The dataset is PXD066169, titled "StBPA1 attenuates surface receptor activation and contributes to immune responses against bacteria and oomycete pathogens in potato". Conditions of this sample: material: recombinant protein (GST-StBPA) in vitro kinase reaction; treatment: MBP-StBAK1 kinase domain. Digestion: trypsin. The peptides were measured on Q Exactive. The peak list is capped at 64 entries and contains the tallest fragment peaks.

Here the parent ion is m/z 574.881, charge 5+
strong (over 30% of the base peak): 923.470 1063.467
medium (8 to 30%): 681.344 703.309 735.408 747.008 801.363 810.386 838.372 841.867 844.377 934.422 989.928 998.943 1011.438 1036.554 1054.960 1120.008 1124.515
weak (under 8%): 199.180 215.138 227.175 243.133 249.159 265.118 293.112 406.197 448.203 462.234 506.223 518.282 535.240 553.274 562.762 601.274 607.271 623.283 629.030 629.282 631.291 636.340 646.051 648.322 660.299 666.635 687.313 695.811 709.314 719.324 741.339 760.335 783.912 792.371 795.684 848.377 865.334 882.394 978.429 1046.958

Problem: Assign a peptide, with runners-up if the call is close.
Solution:
1) LLLEYLEEK(cam)YEEHLYERDEGDK - good, 85%

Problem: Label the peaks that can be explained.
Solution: a2 199.180, int(LE-CO) 215.138, b2 227.175, int(LE) 243.133, int(EY-CO) 265.118, int(EY) 293.112, int(LEY) 406.197, y4 448.203, y8++ 506.223, int(EYLE) 535.240, y9++ 562.762, int(EEK(cam)Y) 607.271, y14+++ 623.283, y10++ 631.291, y11++ 695.811, y16+++ 709.314, y6 719.324, y17+++ 747.008, y12++ 760.335, y18+++ 801.363, y13++ 841.867, y19+++ 844.377, y7 848.377, y14++ 934.422, y15-H2O++ 989.928, y15++ 998.943, y8 1011.438, y16-NH3++ 1054.960, y16++ 1063.467, y17++ 1120.008, y9 1124.515

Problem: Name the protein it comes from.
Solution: Glutathione S-transferase class-mu 26 kDa isozyme (P08515, Schistosoma japonicum), residues 19 to 40.